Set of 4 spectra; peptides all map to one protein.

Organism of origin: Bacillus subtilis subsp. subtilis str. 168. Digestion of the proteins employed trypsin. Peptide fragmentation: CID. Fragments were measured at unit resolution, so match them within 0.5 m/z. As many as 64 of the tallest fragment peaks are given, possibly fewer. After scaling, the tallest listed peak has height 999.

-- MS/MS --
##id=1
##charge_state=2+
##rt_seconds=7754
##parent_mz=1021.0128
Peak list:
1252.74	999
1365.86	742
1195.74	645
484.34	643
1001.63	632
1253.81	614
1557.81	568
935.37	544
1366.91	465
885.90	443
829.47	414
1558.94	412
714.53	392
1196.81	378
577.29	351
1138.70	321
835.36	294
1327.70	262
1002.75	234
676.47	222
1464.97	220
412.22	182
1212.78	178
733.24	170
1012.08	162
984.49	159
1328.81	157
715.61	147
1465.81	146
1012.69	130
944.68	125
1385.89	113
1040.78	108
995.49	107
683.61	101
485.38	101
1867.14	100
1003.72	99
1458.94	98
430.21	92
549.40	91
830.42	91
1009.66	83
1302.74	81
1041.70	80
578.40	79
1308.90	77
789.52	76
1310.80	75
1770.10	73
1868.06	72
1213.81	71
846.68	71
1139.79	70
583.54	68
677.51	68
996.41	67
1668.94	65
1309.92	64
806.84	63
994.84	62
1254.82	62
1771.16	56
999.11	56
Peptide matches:
1. [Carbamidomethyl]-DVTGFVLGGHGDDMVPLVR (90%)
What each peak is: b4-H2O = 412.22 | b4 = 430.21 | y4 = 484.34 | y4 13C = 485.38 | a5 = 549.40 | b5 = 577.29 | b5 13C = 578.40 | y5 = 583.54 | b6 = 676.47 | b6 13C = 677.51 | y13 2+ = 683.61 | y6 = 714.53 | y6 13C = 715.61 | y14 2+ = 733.24 | b7 = 789.52 | y15 2+ = 806.84 | y7 = 829.47 | y7 13C = 830.42 | y16 2+ = 835.36 | b8 = 846.68 | y17 2+ = 885.90 | y18 2+ = 935.37 | y8 = 944.68 | y9 = 1001.63 | y9 13C = 1002.75 | precursor-H2O 2+ = 1012.08 | b10 = 1040.78 | b10 13C = 1041.70 | y10 = 1138.70 | y10 13C = 1139.79 | y11 = 1195.74 | y11 13C = 1196.81 | b12 = 1212.78 | b12 13C = 1213.81 | y12 = 1252.74 | y12 13C = 1253.81 | b13 = 1327.70 | b13 13C = 1328.81 | y13 = 1365.86 | y13 13C = 1366.91 | y14 = 1464.97 | y14 13C = 1465.81 | b15 = 1557.81 | b15 13C = 1558.94 | y16 = 1668.94 | y17 = 1770.10 | y17 13C = 1771.16 | b18 = 1867.14 | b18 13C = 1868.06

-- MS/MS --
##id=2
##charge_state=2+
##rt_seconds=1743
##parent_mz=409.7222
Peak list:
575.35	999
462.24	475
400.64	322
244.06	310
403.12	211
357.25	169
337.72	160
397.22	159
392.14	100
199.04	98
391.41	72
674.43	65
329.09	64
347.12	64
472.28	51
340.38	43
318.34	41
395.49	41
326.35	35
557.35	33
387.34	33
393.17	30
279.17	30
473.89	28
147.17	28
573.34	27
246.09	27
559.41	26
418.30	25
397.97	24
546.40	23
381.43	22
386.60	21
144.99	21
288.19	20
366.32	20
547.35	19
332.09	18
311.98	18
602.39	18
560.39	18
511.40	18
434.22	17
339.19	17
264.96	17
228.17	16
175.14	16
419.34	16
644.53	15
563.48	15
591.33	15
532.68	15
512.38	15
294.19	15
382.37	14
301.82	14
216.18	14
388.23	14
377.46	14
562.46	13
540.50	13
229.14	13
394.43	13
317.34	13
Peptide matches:
1. SGVLDTAR (99%)
What each peak is: b2 = 144.99 | b3 = 244.06 | y2 = 246.09 | y5 2+ = 288.19 | y6 2+ = 337.72 | y3 = 347.12 | b4 = 357.25 | precursor-H2O 2+ = 400.64 | y4 = 462.24 | b5 = 472.28 | y5-H2O = 557.35 | b6 = 573.34 | y5 = 575.35 | y6 = 674.43

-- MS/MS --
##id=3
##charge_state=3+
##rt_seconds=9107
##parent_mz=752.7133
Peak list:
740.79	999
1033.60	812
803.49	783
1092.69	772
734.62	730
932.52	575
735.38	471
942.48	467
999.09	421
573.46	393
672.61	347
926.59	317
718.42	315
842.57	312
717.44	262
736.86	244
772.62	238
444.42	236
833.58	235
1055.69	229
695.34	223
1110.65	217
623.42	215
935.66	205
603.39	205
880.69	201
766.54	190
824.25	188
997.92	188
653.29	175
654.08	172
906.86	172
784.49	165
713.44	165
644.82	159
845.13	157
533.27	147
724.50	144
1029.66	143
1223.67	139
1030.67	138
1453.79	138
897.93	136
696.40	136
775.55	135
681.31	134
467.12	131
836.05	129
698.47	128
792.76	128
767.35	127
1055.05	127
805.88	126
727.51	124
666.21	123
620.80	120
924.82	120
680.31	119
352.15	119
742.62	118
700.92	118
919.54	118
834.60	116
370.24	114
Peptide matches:
1. GNGSAYYAPAASLTEMVEAILK (99%)
What each peak is: b5-NH3 = 370.24 | y4 = 444.42 | y8 2+ = 467.12 | b6-NH3 = 533.27 | y5 = 573.46 | b13-H2O 2+ = 603.39 | y12 2+ = 653.29 | y6 = 672.61 | b7-H2O = 695.34 | b7 = 713.44 | b15-H2O 2+ = 718.42 | b15 2+ = 727.51 | y14 2+ = 736.86 | y15 2+ = 772.62 | b8 = 784.49 | y7 = 803.49 | b17-H2O 2+ = 833.58 | b17 2+ = 842.57 | b18 2+ = 906.86 | y8 = 932.52 | y17 2+ = 935.66 | b19 2+ = 942.48 | b20 2+ = 999.09 | y9 = 1033.60 | b21 2+ = 1055.69 | b12 = 1110.65 | b13 = 1223.67 | b15 = 1453.79

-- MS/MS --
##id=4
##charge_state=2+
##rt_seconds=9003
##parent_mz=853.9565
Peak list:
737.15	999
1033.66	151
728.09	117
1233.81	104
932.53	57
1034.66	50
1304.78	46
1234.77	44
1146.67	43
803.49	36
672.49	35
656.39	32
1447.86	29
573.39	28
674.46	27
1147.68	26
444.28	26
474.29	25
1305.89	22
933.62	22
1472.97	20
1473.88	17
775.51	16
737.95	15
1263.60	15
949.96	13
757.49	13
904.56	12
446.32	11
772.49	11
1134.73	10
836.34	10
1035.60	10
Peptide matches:
1. YAPAASLTEMVEAILK (99%)
What each peak is: y4 = 444.28 | b5 = 474.29 | y5 = 573.39 | b7-H2O = 656.39 | y6 = 672.49 | b7 = 674.46 | y14-H2O 2+ = 728.09 | y14 2+ = 737.15 | b8-H2O = 757.49 | b8 = 775.51 | y7 = 803.49 | b9 = 904.56 | y8 = 932.53 | y8 13C = 933.62 | y9 = 1033.66 | y9 13C = 1034.66 | y10 = 1146.67 | y10 13C = 1147.68 | y11 = 1233.81 | y11 13C = 1234.77 | b12 = 1263.60 | y12 = 1304.78 | y12 13C = 1305.89 | b14 = 1447.86 | y14 = 1472.97 | y14 13C = 1473.88

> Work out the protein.
Malate dehydrogenase (mdh, P49814).

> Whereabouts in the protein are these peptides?
SGVLDTAR (149-156), DVTGFVLGGHGDDMVPLVR (171-189), GNGSAYYAPAASLTEMVEAILK (226-247), YAPAASLTEMVEAILK (232-247).

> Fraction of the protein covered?
Residue count: 49 covered of 312 total (16%).